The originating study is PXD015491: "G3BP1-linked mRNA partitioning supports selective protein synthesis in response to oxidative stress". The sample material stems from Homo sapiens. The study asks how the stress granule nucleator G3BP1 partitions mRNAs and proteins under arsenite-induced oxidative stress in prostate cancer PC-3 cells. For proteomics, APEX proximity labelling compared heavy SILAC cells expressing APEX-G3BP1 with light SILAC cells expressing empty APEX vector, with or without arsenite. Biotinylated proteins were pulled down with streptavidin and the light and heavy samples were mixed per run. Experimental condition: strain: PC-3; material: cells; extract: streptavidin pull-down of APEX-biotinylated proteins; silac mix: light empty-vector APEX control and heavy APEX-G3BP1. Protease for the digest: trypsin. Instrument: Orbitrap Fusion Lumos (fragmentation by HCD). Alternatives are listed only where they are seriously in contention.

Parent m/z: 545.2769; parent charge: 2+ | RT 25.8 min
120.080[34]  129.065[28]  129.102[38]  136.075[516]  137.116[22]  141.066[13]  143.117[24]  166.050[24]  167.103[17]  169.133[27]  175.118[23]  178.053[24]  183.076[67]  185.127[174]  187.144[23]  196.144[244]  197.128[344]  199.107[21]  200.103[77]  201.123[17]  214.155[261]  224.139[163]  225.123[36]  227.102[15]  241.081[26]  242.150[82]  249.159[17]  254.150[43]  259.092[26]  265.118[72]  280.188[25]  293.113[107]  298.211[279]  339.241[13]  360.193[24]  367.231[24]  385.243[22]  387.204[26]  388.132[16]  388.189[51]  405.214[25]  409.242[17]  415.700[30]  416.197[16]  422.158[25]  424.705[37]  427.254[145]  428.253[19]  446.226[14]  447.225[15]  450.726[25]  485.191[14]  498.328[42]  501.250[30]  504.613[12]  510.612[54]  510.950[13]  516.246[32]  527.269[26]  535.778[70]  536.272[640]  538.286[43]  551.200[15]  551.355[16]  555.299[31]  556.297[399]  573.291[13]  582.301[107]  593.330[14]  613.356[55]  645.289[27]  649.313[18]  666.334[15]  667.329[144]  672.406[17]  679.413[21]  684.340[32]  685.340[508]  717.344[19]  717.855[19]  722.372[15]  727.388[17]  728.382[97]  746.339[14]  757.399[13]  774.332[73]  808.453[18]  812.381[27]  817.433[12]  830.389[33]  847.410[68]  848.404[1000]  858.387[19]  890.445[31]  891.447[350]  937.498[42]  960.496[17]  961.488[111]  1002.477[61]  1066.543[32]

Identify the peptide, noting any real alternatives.
QLYEEEIR[Label:13C(6)15N(4)] (secure)

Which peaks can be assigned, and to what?
136.075 -> immonium Y, 185.127 -> y1, 214.155 -> a2, 224.139 -> b2-H2O, 225.123 -> b2-NH3, 241.081 -> int. EE-H2O, 242.150 -> b2, 259.092 -> int. EE, 265.118 -> int. YE-CO, 293.113 -> int. YE, 298.211 -> y2, 387.204 -> b3-H2O, 388.132 -> int. EEE, 388.189 -> b3-NH3, 405.214 -> b3, 409.242 -> y3-H2O, 415.700 -> y6-H2O²⁺, 416.197 -> y6-NH3²⁺, 422.158 -> int. YEE, 424.705 -> y6²⁺, 427.254 -> y3, 516.246 -> b4-H2O, 536.272 -> precursor-H2O²⁺, 538.286 -> y4-H2O, 551.200 -> int. YEEE, 556.297 -> y4, 645.289 -> b5-H2O, 667.329 -> y5-H2O, 685.340 -> y5, 774.332 -> b6-H2O, 830.389 -> y6-H2O, 848.404 -> y6, 961.488 -> y7

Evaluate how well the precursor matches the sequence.
The m/z calculates to 545.2762, so the error is +1.4 ppm.

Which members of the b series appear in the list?
b2 and b3.

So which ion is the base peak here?
m/z: 848.404 | Ion: y6 | Description: the last 6 residues (YEEEIR), charge 1+

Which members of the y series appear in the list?
y1, y2, y3, y4, y5, y6 and y7.